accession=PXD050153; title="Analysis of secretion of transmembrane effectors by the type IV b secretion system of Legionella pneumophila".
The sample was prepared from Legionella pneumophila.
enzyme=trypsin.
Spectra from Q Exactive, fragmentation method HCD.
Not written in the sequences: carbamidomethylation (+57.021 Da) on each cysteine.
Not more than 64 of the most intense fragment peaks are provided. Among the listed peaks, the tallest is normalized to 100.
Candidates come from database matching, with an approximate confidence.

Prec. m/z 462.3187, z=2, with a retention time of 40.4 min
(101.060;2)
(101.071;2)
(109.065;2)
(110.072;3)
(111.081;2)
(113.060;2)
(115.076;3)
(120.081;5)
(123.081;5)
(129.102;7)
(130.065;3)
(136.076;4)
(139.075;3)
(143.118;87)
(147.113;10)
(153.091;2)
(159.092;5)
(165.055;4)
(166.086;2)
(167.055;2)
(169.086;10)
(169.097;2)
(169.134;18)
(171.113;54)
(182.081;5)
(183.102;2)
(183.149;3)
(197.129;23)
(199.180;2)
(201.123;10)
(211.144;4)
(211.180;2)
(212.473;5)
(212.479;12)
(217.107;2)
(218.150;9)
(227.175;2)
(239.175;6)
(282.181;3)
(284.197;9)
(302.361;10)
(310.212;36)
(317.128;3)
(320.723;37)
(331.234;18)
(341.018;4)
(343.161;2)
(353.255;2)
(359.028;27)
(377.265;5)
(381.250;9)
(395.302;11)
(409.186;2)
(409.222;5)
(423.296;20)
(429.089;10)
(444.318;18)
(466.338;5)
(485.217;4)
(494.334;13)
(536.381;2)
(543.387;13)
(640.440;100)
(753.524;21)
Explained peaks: y1 +K at 147.113, y2 +A at 218.150, y3 +L at 331.234, y4 +I at 444.318, y5 +V at 543.387, y6 +P at 640.440, y6^2 at 320.723, y7 +L at 753.524, y7^2 at 377.265, b2 +GI at 171.113, b3 +L at 284.197, b4 +P at 381.250, y1-H2O at 129.102, y2-NH3 at 201.123, a2 at 143.118, a4 at 353.255, internal PV-CO at 169.134, internal LP-CO at 183.149, internal PV at 197.129, internal IL-CO at 199.180, internal LP at 211.144, internal IL at 227.175, internal LPV at 310.212, internal ILPV at 423.296, internal PVILA at 494.334
Interpretation: GILPVILAK
ID confidence: 50%
Close rivals: GILPVIIAK, probability 50%
The I/L forms fit the peaks equally well.
Measured neutral mass: 922.623 Da